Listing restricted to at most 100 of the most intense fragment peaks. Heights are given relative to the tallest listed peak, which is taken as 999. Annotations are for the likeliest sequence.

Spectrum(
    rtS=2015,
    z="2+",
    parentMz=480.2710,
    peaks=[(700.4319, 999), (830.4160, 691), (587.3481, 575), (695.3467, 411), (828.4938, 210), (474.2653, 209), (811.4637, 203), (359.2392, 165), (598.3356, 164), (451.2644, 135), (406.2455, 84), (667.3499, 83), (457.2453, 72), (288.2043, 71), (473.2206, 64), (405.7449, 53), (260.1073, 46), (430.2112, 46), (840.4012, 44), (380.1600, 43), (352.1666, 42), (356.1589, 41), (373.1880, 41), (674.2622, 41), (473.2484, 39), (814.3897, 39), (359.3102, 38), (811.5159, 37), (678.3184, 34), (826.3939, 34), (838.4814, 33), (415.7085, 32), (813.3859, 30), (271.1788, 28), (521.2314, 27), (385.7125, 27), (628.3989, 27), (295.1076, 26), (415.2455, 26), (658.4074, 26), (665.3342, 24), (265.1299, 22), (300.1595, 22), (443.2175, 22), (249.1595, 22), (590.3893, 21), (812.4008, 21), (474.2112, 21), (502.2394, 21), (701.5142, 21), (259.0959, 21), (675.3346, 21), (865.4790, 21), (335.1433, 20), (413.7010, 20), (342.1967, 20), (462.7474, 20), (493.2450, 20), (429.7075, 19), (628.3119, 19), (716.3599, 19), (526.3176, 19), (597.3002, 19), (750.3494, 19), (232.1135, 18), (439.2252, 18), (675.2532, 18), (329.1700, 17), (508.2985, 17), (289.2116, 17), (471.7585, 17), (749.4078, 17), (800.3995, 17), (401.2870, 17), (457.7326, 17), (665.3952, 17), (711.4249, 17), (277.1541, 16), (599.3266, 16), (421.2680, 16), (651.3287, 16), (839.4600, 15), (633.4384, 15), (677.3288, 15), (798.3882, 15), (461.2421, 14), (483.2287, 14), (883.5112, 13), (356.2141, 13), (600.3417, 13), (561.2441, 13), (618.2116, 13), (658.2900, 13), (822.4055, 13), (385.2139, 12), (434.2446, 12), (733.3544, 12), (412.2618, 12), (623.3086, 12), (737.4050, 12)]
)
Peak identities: a2 = 232.1135 | b2 = 260.1073 | y2-NH3 = 271.1788 | y2 = 288.2043 | b3-NH3 = 356.1589 | y3 = 359.2392 | b3 = 373.1880 | y7-H2O++ = 405.7449 | y4-NH3 = 457.2453 | precursor-NH3++ = 471.7585 | y4 = 474.2653 | y5 = 587.3481 | y6 = 700.4319 | y7-NH3 = 811.4637 | y7 = 828.4938
Potential peptides:
#1 MQIIDALR | 50%
#2 MQIIDAIR | 50%

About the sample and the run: Taxonomy: Flavobacterium sp. F52. Sample details: material: whole cells; medium: minimal A medium with glucose. Enzymatic digestion was performed using trypsin. Spectra from Orbitrap Fusion.